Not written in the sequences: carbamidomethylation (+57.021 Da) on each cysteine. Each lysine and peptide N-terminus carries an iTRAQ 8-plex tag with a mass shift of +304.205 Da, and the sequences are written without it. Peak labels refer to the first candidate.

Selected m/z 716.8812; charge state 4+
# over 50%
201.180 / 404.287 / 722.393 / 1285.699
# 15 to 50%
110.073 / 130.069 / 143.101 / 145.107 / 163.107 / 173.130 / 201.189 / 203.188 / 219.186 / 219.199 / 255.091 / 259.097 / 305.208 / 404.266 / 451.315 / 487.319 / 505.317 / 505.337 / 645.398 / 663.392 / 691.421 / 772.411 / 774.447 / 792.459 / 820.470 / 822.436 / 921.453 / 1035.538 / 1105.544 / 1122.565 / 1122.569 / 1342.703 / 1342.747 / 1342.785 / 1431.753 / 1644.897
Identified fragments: 451.315 = y1 +K | 820.470 = y5 | 1285.699 = y9 | 1342.747 = y10 +G | 722.393 = y11++ +T | 404.287 = b1 +V | 505.337 = b2 +T | 691.421 = b3 +W | 792.459 = b4 +T | 1035.538 = b6 +EN | 1122.569 = b7 +S | 487.319 = b2-H2O | 774.447 = b4-H2O | 1105.544 = b7-NH3
Best candidate: VTWTENSVTVTGPPRDPSGQK (99%)
Chemical formula: C111[13C]14H202N34[15N]2O40
Theoretical neutral mass: 2863.5289 Da
Matched intensity: 40%
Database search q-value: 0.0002
Protein match: 3-phosphoshikimate 1-carboxyvinyltransferase (Ahy_A02g005399, A0A445E6M8)
Location: 379-399
Organism: Arachis hypogaea
Residues whose order the peaks leave open: E5-N6, V8-V10, P13-D16, P17-Q20

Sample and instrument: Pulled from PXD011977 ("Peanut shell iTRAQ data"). Taxon: Arachis hypogaea. Sample conditions: run type: fraction series; material: shell; extract: high-pH reversed-phase peptide fraction; itraq channels: mixed treatment conditions. The digestion used trypsin. The experiment used TripleTOF 5600 as its mass spectrometer.